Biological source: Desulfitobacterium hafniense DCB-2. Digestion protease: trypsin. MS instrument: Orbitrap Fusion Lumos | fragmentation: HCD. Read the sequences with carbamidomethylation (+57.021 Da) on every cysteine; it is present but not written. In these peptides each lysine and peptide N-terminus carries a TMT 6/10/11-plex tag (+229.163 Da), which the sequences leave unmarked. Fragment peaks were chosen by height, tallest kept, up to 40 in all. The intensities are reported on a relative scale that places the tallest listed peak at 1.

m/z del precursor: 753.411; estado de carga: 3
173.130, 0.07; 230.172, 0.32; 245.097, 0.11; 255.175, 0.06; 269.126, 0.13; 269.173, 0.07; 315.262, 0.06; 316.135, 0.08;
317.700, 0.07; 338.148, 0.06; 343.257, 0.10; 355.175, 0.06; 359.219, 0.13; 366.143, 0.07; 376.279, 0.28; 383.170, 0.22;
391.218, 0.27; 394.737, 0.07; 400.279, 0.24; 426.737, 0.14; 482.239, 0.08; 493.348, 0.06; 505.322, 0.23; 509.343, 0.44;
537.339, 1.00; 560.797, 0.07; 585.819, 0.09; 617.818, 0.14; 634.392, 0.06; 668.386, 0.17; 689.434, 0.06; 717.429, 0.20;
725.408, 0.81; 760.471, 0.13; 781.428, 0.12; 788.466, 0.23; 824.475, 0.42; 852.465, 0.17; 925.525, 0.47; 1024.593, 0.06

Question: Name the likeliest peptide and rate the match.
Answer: {"LGHPM[Oxidation]APGNNVTVGYEK": "confident, 99%"}

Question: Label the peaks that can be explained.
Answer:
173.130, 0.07 [none]; 230.172, 0.32 [whole tag]; 245.097, 0.11 [int PM[Oxidation]]; 255.175, 0.06 [none]; 269.126, 0.13 [int PGN]; 269.173, 0.07 [b_3++]; 315.262, 0.06 [a_1]; 316.135, 0.08 [int PM[Oxidation]A];
317.700, 0.07 [b_4++]; 338.148, 0.06 [none]; 343.257, 0.10 [b_1]; 355.175, 0.06 [none]; 359.219, 0.13 [none]; 366.143, 0.07 [none]; 376.279, 0.28 [y_1]; 383.170, 0.22 [int PGNN];
391.218, 0.27 [b_5++]; 394.737, 0.07 [none]; 400.279, 0.24 [b_2]; 426.737, 0.14 [b_6++]; 482.239, 0.08 [int PGNNV]; 493.348, 0.06 [none]; 505.322, 0.23 [y_2]; 509.343, 0.44 [a_3];
537.339, 1.00 [b_3]; 560.797, 0.07 [b_9++]; 585.819, 0.09 [none]; 617.818, 0.14 [b_10++]; 634.392, 0.06 [b_4]; 668.386, 0.17 [y_3]; 689.434, 0.06 [none]; 717.429, 0.20 [b_5-CH4SO];
725.408, 0.81 [y_4]; 760.471, 0.13 [none]; 781.428, 0.12 [b_5]; 788.466, 0.23 [b_6-CH4SO]; 824.475, 0.42 [y_5]; 852.465, 0.17 [b_6]; 925.525, 0.47 [y_6]; 1024.593, 0.06 [y_7]

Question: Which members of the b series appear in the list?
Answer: b1, b2, b3, b4, b5, b6, b9 and b10.